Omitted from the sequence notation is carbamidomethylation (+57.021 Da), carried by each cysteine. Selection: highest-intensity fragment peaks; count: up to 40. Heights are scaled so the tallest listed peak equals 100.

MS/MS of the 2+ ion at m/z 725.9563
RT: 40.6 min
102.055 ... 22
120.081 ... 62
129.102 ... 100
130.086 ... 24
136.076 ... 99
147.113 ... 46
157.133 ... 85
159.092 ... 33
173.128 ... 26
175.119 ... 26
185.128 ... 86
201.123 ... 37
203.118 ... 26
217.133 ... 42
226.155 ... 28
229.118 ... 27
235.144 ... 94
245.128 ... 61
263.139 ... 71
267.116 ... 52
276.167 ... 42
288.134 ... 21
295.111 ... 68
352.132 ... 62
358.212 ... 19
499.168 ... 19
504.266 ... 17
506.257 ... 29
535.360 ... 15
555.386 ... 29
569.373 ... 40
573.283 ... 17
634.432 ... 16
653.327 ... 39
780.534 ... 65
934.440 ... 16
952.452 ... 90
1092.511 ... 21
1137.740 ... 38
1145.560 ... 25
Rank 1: ALEPFLPKPVLVK, 0.90
Theoretical neutral mass: 1449.8959 Da
Intensity explained: 37%
Cleavages seen: 5 of 12
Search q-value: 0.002
Source protein: Probable glycine dehydrogenase (decarboxylating) subunit 2 (gcvPB, B5Y9D3)
Location: 285-297
Precursor neutral mass: 1449.898 Da
Order taken from the database: A1-L2, P4-L6, P7-K8, P9-V12
Annotation: 147.113 y1; 555.386 y5; 780.534 y7; 1137.740 y10; 569.373 y10²⁺; 185.128 b2; 129.102 y1-H2O; 130.086 y1-NH3; 157.133 a2; 358.212 int PFL; 535.360 int PKPVL; 634.432 int PKPVLV; 102.055 imm. E; 120.081 imm. F

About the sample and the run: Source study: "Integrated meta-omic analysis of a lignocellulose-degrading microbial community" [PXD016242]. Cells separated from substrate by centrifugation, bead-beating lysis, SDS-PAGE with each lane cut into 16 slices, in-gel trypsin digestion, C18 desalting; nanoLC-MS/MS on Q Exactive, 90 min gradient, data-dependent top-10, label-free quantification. Protease used: trypsin. Fragmentation by HCD; spectra measured on Q Exactive.